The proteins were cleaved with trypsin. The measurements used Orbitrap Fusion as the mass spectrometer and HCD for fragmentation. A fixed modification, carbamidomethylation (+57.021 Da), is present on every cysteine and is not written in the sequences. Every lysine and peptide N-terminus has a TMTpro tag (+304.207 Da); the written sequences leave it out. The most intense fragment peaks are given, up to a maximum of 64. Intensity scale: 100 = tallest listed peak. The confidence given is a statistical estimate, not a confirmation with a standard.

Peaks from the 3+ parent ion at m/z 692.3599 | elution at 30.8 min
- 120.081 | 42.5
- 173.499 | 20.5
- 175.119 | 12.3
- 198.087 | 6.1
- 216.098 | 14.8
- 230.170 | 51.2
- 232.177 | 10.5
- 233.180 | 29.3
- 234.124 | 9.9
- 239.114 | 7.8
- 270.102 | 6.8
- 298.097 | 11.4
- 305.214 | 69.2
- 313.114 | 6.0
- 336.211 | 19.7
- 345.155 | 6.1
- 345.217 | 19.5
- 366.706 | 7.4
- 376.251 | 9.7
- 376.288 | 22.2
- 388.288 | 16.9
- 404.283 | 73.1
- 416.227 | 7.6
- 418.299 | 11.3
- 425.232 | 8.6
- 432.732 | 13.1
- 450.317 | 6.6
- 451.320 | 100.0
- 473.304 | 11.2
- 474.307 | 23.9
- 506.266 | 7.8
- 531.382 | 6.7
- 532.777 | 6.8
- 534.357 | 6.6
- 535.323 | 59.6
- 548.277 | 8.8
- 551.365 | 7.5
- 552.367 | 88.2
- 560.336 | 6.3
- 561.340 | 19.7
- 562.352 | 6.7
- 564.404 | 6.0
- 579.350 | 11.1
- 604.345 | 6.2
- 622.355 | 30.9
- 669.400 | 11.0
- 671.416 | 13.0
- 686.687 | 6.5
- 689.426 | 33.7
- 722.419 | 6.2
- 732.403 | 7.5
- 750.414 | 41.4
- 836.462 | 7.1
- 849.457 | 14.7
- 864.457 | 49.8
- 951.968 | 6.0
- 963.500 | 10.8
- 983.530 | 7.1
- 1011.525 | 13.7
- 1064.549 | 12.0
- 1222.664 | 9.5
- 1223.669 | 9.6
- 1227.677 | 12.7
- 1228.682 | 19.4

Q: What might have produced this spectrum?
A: VMSQNFTNCHTK (99%)

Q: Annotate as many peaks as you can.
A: 451.32: y1+, 552.37: y2+, 404.28: b1+, 305.21: tag ion, 535.32: b2+, 864.46: b5+, 120.08: Imm-F, 750.41: b4+, 689.43: y3+, 622.36: b3+, 376.29: a1+, 336.21: y3-H2O++, 345.22: y3++, 216.10: int. SQ, 849.46: y4+, 1011.53: b6+, 671.42: y3-H2O+, 1064.55: y6+, 298.10: int. CH, 963.50: y5+, 425.23: y4++, 239.11: int. HT, 416.23: y4-H2O++, 732.40: b4-H2O+, 983.53: a6+, 836.46: a5+, 270.10: int. CH-CO, 532.78: y6++, 534.36: y2-H2O+, 686.69: p-NH3+++, 604.35: b3-H2O+, 722.42: a4+, 198.09: int. SQ-H2O

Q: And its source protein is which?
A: Ras GTPase-activating protein-binding protein 1 (G3bp1, D3ZYS7), residues 65 to 76.

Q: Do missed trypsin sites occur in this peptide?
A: No, none.